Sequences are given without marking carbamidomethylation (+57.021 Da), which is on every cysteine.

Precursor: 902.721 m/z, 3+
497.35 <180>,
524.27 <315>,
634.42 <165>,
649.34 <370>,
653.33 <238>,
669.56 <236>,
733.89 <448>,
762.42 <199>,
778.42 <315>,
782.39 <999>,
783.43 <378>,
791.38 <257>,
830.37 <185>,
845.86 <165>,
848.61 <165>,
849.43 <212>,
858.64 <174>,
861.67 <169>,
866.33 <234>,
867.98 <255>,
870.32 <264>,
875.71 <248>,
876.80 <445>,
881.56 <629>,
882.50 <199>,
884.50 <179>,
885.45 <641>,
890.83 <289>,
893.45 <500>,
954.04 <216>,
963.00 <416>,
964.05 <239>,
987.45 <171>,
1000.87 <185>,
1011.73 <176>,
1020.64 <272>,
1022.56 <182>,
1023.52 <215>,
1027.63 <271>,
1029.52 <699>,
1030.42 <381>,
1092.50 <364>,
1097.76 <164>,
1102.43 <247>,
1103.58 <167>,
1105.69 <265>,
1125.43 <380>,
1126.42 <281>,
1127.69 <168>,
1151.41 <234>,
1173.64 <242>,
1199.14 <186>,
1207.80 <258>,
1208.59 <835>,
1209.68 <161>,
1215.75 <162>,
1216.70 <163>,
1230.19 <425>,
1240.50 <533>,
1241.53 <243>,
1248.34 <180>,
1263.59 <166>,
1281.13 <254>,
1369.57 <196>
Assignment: KYPMEPM(+15.99)EEWEDDEVEEYITK
Probability: 0.90
Runners-up: KYPM(+15.99)EPMEEWEDDEVEEYITK (0.10)
Same sequence; the site is what is uncertain.
Calculated mass: 2705.1401 Da | Backbone bonds with an ion: 13 of 20 | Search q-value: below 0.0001 | Precursor neutral mass: 2705.141 Da | Order not fixed by the main ion series: K1-E5, P6-M7, D13-E14, T20-K21
Annotated peaks (top candidate): 524.27 -> y4, 653.33 -> y5, 782.39 -> y6, 881.56 -> y7, 1125.43 -> y9, 1240.50 -> y10, 1369.57 -> y11, 778.42 -> y12^2, 1029.52 -> y16^2, 649.34 -> b5, 893.45 -> b7, 1022.56 -> b8, 1151.41 -> b9, 669.56 -> b10^2, 733.89 -> b11^2, 791.38 -> b12^2, 963.00 -> b15^2, 1027.63 -> b16^2, 1173.64 -> b18^2, 1230.19 -> b19^2, 954.04 -> b15-H2O^2, 783.43 -> y6 isotope, 882.50 -> y7 isotope, 1126.42 -> y9 isotope, 1241.53 -> y10 isotope

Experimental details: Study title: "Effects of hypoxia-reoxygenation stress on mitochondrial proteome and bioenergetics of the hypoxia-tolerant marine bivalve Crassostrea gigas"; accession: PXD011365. Sample origin: Magallana gigas. Sample details: material: gill mitochondria; extract: phosphoprotein-enriched mitochondrial proteins. Proteins were cut into peptides with trypsin. The fragment scans are low resolution (about ±0.5 m/z).